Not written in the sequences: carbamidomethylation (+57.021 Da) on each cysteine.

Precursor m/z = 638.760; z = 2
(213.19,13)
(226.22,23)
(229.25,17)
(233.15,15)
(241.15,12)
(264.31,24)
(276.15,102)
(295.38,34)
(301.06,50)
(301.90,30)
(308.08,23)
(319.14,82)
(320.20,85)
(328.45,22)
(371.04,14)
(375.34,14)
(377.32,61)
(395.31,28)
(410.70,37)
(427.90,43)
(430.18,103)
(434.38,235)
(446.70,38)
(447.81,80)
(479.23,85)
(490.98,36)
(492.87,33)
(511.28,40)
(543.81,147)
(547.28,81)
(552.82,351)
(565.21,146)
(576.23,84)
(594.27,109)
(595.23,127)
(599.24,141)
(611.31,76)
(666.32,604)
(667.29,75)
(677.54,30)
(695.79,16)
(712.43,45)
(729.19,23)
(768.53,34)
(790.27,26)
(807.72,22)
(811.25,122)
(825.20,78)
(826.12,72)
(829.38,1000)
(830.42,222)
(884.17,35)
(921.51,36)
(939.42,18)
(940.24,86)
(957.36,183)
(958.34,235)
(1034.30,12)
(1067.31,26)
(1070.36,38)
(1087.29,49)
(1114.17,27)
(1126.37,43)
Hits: {"GDFQYTMDGDK": "confident, 99%"}
Modifications: none
Elemental formula: C54H77N13O21S
Theoretical neutral mass: 1275.5078 Da
Intensity explained: 70%
Cleavages seen: 7 of 10
Neutral mass: 1275.505 Da
Order not shown by the fragments: G1-D2, G9-K11
Marked peaks: 301.06 -> y3-H2O | 319.14 -> y3 | 320.20 -> b3 | 430.18 -> b4-H2O | 434.38 -> y4 | 479.23 -> y8(2+) | 543.81 -> y9-H2O(2+) | 547.28 -> y5-H2O | 552.82 -> y9(2+) | 565.21 -> y5 | 594.27 -> b5-NH3 | 611.31 -> b5 | 666.32 -> y6 | 667.29 -> y6 isotope | 712.43 -> b6 | 811.25 -> y7-H2O | 829.38 -> y7 | 830.42 -> y7 isotope | 939.42 -> y8-H2O | 957.36 -> y8 | 958.34 -> b8

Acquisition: Sample: Bacillus subtilis subsp. subtilis str. 168. Sample details: strain: 168; material: cells; medium: LB; extract: anti-FLAG affinity pull-down, in-gel tryptic digest. The digestion used trypsin. Mass spectrometer: Q Exactive Plus. Expect fragment mass errors of up to 0.5 m/z.